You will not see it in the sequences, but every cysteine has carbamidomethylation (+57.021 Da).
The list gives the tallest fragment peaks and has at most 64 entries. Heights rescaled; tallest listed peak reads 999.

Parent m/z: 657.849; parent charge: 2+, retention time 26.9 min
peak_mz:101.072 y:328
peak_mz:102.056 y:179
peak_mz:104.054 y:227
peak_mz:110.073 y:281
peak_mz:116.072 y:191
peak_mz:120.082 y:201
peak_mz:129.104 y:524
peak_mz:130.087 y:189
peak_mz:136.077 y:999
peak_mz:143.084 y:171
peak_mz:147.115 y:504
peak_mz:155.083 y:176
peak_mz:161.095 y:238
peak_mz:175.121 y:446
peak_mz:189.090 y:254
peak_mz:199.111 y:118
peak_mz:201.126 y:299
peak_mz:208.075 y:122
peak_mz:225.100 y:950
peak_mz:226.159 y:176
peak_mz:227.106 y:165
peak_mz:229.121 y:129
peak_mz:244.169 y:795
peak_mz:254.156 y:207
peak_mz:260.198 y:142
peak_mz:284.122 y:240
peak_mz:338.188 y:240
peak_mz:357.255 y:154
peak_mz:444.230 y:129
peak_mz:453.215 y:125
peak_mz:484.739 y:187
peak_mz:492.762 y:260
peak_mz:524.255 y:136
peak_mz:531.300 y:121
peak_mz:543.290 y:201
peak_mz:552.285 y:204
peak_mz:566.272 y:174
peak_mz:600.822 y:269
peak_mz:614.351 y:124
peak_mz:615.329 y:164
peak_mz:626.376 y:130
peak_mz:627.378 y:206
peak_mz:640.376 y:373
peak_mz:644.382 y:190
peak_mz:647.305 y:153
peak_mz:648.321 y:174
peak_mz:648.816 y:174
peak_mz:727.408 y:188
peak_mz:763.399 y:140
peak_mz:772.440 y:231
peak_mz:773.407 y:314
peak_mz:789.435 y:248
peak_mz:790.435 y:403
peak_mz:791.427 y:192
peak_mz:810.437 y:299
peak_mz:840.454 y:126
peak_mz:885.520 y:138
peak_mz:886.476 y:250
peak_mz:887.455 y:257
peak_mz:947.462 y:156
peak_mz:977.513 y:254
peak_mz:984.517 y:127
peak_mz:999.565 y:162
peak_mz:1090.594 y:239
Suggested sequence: SHIDVITAEMAK
Certainty: likely
Matched peaks:
b2 225.100
y1-H2O 129.104
y1 147.115
y2-NH3 201.126
immonium H 110.073
y9 977.513
b3 338.188
y10 1090.594
immonium M 104.054
b5 552.285
y1-NH3 130.087
immonium E 102.056
b4 453.215

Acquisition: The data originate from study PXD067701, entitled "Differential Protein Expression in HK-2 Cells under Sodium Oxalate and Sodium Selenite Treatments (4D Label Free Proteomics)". Organism(s): Homo sapiens. Experimental condition: strain: HK-2; material: cells. Proteolysis was carried out with trypsin. Run on Q Exactive, fragmented with HCD.